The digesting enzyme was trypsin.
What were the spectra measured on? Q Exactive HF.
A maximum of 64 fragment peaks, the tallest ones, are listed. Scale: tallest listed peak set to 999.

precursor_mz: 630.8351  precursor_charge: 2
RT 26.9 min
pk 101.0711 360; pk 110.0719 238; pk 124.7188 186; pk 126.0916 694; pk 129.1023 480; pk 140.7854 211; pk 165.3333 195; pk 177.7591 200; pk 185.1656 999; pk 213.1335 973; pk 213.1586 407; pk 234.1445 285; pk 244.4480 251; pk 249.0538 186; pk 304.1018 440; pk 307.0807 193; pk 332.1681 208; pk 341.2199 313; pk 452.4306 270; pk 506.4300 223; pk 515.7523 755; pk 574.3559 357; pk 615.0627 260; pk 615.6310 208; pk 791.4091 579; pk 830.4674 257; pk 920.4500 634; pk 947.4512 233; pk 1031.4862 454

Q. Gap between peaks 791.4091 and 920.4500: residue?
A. Delta = 129.0409; match: glutamate (E) (residue mass 129.0426).

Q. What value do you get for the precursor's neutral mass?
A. 1259.656 Da, the result of (m/z minus 1.00728) times 2.

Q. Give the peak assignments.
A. 101.0711: imm. Q, 126.0916: imm. K(ac)-NH3, 129.1023: y1-H2O, 185.1656: a2, 213.1586: b2, 234.1445: y2, 341.2199: b3, 515.7523: y9-H2O++, 574.3559: y5, 791.4091: y7, 920.4500: y8, 1031.4862: y9-NH3

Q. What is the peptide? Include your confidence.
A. VLQEGC(cam)GK(ac)ISK
Estimated confidence: near certain
Alternatives: -

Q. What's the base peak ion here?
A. The peak at m/z 185.1656 comes from a2, that is, the first 2 residues (VL), charge 1+, minus CO.